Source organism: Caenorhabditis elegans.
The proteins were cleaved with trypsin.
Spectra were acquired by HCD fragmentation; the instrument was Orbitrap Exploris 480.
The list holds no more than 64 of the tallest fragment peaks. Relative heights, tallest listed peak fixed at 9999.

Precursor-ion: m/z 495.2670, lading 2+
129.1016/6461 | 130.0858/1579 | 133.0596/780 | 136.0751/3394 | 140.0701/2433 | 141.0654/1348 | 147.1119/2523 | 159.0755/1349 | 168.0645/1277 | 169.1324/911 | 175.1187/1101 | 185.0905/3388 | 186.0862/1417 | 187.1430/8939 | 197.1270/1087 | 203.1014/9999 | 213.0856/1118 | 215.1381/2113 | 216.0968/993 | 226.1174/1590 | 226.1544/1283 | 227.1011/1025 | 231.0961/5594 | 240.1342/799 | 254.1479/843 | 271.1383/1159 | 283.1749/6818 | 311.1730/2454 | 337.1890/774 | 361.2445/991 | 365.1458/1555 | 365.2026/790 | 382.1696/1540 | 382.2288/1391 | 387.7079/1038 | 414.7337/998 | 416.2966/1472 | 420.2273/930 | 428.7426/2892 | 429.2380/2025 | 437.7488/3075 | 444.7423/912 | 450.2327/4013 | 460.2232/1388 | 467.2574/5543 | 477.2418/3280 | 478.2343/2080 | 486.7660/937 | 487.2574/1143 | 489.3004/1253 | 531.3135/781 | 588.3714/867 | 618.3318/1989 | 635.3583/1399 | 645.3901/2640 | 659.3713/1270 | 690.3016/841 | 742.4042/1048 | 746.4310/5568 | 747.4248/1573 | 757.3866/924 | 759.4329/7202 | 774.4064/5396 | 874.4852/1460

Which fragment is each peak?
147.1119 = y1 +K, 361.2445 = y3 +TL, 489.3004 = y4 +Q, 588.3714 = y5 +V, 645.3901 = y6 +G, 759.4329 = y7 +N, 444.7423 = y8^2 +E, 231.0961 = b2 +TE, 129.1016 = y1-18, 130.0858 = y1-17, 742.4042 = y7-17, 213.0856 = b2-18, 203.1014 = a2, 271.1383 = internal NGV

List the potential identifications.
TENGVQTLK (0.99)

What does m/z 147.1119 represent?
That's y1 at m/z 147.1119, in other words the last residue (K), charge 1+.

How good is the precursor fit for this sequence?
The calculated value is m/z 495.2667, and the resulting error is +0.5 ppm.

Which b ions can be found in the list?
b2.